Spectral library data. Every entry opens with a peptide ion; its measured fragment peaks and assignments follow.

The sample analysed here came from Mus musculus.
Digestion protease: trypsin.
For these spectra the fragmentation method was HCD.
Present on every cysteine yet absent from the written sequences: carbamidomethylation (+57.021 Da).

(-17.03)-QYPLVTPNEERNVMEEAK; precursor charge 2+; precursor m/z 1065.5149
105.430 | 17,
105.554 | 17,
129.103 | 174 y1-H2O,
130.086 | 121 y1-NH3,
134.184 | 26,
142.071 | 16,
147.113 | 168 y1,
160.755 | 18,
165.161 | 37,
165.169 | 20,
183.149 | 308 int(PL-CO),
189.628 | 19,
200.139 | 32 y2-H2O,
201.124 | 81 y2-NH3,
211.144 | 301 int(PL),
218.150 | 203 y2,
223.275 | 18,
228.533 | 16,
275.368 | 16,
275.465 | 17,
282.218 | 93,
310.212 | 127 int(PLV),
329.182 | 96 y3-H2O,
347.192 | 38 y3,
366.239 | 19,
372.131 | 27,
372.155 | 1000 b3,
393.250 | 20,
398.260 | 18,
411.261 | 98 int(PLVT),
457.244 | 237 a4,
458.223 | 24 y4-H2O,
463.257 | 19,
476.235 | 29 y4,
485.239 | 225 b4,
536.532 | 21,
556.315 | 22 a5,
584.308 | 61 b5,
606.364 | 18,
607.275 | 32 y5,
685.355 | 83 b6,
691.283 | 19,
723.336 | 99 y12^2+,
741.476 | 18,
765.353 | 19 y13-NH3^2+,
773.860 | 69 y13^2+,
823.399 | 23 y14^2+,
864.352 | 19,
907.286 | 18,
928.961 | 33,
937.620 | 19,
953.407 | 19,
976.489 | 35 y8,
1017.415 | 18,
1099.484 | 24,
1196.382 | 19,
1200.528 | 20,
1317.572 | 29,
1418.620 | 23,
1427.647 | 23 y12-H2O,
1445.669 | 223 y12,
1502.672 | 28,
1546.721 | 128 y13,
1999.869 | 28
Confidence: 99%

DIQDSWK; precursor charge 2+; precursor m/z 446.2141
101.071 | 46 Q immonium,
115.087 | 20,
129.102 | 112 y1-H2O,
130.065 | 78,
130.086 | 93 y1-NH3,
132.081 | 60,
133.061 | 17,
136.076 | 22,
141.066 | 95,
141.102 | 83,
143.045 | 19,
147.113 | 147 y1,
155.118 | 17,
156.102 | 103,
158.060 | 16,
159.077 | 47,
159.092 | 368 W immonium,
167.056 | 56,
168.054 | 17,
170.060 | 39,
173.129 | 23,
183.113 | 66,
184.097 | 20,
187.072 | 31,
187.087 | 40,
201.123 | 1000 a2,
226.082 | 31,
227.066 | 24,
228.113 | 17,
229.118 | 39 b2,
244.093 | 54 int(QD),
246.124 | 37 int(SW-CO),
256.108 | 15 int(SW-H2O),
258.145 | 45,
274.119 | 68 int(SW),
276.155 | 27,
288.171 | 23,
298.155 | 20,
313.114 | 55 int(QDS-H2O),
316.166 | 24 y2-NH3,
323.153 | 25 y5-H2O^2+,
331.125 | 53 int(QDS),
333.192 | 88 y2,
343.998 | 18,
359.028 | 62,
360.029 | 204,
420.224 | 131 y3,
454.172 | 19,
471.198 | 28,
472.182 | 37,
482.166 | 17,
499.193 | 24,
517.205 | 20 int(QDSW),
535.251 | 90 y4,
627.288 | 16,
628.269 | 15,
634.316 | 29,
645.299 | 85 y5-H2O,
646.280 | 169 y5-NH3,
663.310 | 123 y5,
747.404 | 22,
793.369 | 22,
834.432 | 37,
921.465 | 43
Confidence: 99%